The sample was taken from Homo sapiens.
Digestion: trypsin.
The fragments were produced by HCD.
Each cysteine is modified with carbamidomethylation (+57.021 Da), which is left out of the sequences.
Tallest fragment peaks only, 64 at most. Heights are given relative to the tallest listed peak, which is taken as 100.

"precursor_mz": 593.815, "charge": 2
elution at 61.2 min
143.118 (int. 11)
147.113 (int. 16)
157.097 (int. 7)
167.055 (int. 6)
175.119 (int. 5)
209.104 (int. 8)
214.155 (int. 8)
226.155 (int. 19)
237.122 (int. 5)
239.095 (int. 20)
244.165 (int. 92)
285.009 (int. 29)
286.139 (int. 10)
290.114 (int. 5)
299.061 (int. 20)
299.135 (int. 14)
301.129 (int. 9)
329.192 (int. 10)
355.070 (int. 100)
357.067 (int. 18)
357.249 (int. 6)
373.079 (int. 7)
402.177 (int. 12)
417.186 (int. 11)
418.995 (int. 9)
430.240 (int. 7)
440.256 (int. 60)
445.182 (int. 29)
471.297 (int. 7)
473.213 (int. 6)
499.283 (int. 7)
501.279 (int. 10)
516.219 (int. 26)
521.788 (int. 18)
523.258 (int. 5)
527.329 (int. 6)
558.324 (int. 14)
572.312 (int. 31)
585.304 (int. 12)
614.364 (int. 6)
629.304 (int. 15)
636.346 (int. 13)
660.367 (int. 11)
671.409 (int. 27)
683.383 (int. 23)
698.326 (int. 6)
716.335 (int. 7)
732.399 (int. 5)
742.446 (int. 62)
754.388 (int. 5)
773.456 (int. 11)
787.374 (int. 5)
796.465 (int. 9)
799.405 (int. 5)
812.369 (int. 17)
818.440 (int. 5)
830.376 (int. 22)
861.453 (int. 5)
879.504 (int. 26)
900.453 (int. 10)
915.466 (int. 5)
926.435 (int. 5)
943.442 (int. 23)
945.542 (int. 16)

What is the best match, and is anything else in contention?
(+43.01)-TYHALSNLPK, 99%

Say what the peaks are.
147.113 -> y1, 209.104 -> internal HA, 226.155 -> y2-H2O, 244.165 -> y2, 290.114 -> b2-H2O, 301.129 -> internal YH, 357.249 -> y3, 417.186 -> a3, 440.256 -> y8²⁺, 445.182 -> b3, 471.297 -> y4, 516.219 -> b4, 521.788 -> y9²⁺, 558.324 -> y5, 585.304 -> precursor-NH3²⁺, 629.304 -> b5, 671.409 -> y6, 698.326 -> b6-H2O, 716.335 -> b6, 742.446 -> y7, 812.369 -> b7-H2O, 830.376 -> b7, 879.504 -> y8, 926.435 -> b8-NH3